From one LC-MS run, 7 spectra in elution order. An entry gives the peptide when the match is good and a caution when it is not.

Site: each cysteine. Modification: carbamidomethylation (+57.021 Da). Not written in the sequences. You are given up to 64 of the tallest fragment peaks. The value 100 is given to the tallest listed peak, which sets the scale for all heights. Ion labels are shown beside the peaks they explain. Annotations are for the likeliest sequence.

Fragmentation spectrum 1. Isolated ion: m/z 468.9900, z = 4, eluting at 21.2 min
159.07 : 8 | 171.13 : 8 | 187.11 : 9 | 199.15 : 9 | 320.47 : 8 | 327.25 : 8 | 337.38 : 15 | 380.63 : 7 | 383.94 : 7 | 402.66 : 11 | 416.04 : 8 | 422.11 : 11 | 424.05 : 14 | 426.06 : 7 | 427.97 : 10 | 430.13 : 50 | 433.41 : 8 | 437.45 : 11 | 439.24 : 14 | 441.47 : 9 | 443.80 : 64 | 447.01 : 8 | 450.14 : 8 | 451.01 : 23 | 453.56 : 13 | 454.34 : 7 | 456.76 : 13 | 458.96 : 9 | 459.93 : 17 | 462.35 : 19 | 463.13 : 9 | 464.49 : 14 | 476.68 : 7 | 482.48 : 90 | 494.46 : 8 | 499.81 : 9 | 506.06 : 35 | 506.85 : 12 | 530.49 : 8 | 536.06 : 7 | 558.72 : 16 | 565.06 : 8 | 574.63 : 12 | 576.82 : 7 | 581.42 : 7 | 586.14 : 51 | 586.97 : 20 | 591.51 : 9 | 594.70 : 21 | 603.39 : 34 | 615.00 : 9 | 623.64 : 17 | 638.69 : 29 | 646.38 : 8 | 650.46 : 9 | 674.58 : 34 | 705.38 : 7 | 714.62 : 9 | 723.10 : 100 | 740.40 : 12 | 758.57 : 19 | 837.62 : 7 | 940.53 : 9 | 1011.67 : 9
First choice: unidentified

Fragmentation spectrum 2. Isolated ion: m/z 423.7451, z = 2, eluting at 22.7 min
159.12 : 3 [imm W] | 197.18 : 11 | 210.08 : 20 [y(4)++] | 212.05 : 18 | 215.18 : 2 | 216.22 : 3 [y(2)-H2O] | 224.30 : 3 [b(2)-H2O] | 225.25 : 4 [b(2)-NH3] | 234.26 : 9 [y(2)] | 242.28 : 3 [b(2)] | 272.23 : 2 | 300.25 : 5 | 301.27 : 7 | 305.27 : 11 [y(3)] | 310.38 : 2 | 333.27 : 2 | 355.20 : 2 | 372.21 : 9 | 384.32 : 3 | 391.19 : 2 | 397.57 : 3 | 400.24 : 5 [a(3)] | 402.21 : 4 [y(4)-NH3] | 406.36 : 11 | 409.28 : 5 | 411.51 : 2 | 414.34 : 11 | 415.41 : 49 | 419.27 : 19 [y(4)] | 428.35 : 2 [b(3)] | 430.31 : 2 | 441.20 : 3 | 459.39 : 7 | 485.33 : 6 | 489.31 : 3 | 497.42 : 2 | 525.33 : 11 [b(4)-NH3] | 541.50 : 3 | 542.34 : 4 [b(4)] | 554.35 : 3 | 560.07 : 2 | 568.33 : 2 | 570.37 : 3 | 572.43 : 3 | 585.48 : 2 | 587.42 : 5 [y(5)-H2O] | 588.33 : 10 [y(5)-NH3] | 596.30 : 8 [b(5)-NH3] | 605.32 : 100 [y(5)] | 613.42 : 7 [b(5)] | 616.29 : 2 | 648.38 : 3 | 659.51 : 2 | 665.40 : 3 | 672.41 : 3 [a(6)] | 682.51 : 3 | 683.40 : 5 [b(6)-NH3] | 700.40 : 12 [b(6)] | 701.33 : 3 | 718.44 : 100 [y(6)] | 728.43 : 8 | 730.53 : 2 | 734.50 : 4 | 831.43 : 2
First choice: KLWNASK [very likely, 85%]; or KIWNASK [long shot, 10%]
The I/L forms fit the peaks equally well.
Modified residues: none
Error: -0.3 ppm
Share of listed intensity explained: 62%

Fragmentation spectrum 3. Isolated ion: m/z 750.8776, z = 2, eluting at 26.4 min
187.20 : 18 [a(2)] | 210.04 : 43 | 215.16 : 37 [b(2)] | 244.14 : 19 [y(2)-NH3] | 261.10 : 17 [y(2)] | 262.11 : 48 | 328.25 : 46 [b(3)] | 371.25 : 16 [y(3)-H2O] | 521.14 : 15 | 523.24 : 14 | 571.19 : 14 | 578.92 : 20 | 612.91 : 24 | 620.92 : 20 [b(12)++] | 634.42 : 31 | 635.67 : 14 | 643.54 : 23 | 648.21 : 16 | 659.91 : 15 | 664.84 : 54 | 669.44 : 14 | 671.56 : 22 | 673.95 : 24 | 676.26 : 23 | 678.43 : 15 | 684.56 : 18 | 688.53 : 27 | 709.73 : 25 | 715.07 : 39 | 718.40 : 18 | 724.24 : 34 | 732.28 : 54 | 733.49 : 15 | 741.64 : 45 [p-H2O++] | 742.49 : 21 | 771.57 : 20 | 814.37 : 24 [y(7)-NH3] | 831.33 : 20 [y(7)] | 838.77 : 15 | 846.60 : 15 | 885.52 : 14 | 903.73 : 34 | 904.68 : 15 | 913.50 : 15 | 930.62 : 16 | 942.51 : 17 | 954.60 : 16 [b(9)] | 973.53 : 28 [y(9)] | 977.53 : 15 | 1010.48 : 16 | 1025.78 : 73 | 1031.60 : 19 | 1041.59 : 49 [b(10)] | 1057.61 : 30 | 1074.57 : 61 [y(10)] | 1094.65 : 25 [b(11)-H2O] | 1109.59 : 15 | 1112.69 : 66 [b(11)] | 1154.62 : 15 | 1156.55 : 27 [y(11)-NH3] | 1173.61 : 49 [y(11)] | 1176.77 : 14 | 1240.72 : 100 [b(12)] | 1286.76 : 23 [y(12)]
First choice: TLIVTAAHM[Oxidation]SAQQN [near certain, 98%]
Modified residues: oxidation on M9
Error: +0.3 ppm
Share of listed intensity explained: 40%

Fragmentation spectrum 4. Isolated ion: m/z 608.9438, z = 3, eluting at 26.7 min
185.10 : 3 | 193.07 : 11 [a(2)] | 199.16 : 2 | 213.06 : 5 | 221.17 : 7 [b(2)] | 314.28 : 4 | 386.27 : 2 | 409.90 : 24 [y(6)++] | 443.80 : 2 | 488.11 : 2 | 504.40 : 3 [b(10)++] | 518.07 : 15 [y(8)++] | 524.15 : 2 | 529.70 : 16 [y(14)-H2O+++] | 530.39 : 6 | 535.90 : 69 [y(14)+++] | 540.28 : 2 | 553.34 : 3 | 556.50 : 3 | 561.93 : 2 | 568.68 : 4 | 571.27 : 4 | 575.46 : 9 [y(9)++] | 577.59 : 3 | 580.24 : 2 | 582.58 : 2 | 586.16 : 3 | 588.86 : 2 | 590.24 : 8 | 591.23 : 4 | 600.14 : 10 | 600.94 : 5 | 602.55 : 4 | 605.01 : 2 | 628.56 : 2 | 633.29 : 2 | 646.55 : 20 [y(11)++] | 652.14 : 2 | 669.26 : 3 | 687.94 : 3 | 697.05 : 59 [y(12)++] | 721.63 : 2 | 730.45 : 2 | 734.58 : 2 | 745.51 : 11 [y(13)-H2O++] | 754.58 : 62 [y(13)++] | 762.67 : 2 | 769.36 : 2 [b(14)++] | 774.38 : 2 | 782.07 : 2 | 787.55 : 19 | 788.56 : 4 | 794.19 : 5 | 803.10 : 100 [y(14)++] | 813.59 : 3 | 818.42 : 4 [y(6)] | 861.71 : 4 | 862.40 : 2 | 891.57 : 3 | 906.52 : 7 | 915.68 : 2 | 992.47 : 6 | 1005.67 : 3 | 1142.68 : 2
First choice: GYPDTAADTDMRENLR [near certain, 98%]
Modified residues: none
Error: -0.7 ppm
Share of listed intensity explained: 70%

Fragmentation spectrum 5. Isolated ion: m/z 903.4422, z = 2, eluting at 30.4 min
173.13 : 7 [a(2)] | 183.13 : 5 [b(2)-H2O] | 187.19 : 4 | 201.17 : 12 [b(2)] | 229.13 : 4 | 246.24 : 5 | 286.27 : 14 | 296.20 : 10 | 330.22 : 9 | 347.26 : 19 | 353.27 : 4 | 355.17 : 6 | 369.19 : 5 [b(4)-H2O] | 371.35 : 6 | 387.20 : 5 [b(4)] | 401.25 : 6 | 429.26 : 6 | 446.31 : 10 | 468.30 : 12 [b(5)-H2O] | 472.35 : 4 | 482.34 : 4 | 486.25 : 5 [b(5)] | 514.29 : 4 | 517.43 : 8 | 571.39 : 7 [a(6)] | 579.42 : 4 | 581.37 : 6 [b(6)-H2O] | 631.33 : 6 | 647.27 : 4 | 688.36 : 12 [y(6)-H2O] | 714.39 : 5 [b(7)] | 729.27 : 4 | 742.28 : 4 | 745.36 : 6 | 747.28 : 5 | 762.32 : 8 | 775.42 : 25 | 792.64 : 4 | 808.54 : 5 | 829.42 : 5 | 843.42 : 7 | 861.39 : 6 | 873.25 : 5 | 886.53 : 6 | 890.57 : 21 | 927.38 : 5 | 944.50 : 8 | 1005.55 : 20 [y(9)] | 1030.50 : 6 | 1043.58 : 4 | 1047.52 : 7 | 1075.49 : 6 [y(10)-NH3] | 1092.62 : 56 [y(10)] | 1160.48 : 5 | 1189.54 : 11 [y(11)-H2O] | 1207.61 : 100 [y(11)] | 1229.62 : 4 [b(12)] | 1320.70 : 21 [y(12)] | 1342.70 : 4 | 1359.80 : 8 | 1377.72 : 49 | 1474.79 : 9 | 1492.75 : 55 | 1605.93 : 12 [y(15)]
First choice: EAVSVLDSADIEVTDSR [very likely, 90%]
Modified residues: none
Error: +0.4 ppm
Share of listed intensity explained: 43%

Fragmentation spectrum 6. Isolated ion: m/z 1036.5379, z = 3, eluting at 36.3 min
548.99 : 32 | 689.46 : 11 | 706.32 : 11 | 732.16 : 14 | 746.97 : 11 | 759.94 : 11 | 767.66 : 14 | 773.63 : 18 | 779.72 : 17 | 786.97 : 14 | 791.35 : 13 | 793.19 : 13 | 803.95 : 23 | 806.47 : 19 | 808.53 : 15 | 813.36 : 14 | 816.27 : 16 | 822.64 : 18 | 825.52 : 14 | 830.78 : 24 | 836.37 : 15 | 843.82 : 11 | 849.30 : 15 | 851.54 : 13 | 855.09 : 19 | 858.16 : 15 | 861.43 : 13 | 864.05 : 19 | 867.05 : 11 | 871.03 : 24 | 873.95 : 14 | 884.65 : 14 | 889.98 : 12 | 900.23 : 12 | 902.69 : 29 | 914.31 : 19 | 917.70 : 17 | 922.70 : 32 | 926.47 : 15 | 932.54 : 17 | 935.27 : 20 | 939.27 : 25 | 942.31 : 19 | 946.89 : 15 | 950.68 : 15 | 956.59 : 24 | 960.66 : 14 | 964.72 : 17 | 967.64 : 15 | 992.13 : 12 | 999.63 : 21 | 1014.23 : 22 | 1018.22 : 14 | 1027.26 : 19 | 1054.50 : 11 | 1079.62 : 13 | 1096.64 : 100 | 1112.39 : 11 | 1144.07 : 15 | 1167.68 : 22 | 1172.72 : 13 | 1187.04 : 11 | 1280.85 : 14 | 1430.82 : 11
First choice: unknown

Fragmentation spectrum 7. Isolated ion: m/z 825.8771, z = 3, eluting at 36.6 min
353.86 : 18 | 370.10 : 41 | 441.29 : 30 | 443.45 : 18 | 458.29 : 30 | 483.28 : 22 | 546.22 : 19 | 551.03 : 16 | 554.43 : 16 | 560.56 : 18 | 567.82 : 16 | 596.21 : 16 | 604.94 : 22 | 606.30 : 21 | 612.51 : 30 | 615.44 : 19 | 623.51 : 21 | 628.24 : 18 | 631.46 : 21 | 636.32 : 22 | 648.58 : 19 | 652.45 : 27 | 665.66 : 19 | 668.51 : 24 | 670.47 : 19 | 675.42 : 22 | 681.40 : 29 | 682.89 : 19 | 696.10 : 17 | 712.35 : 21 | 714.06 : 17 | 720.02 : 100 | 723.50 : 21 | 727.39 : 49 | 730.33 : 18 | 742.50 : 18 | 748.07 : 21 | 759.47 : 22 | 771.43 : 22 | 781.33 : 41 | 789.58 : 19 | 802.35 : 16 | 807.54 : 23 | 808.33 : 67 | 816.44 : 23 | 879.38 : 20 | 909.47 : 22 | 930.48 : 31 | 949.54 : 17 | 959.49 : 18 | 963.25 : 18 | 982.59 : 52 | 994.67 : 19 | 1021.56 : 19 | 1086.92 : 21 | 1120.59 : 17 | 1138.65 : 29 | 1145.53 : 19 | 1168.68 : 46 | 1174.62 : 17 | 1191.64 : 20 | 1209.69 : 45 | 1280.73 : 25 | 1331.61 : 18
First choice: none found

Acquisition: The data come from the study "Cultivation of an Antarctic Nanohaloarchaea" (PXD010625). The sample: run type: fraction series; organism: Candidatus Nanohaloarchaeum antarcticus with Halorubrum lacusprofundi (enrichment co-culture); material: cells (whole cell protein extract); extract: SDS-PAGE gel slice, in-gel trypsin digest; fraction: gel slice 175-315 kDa. Peptides were produced with trypsin as the protease. Note that the instrument was Orbitrap Fusion Lumos. The fragment scans are low resolution (about ±0.5 m/z).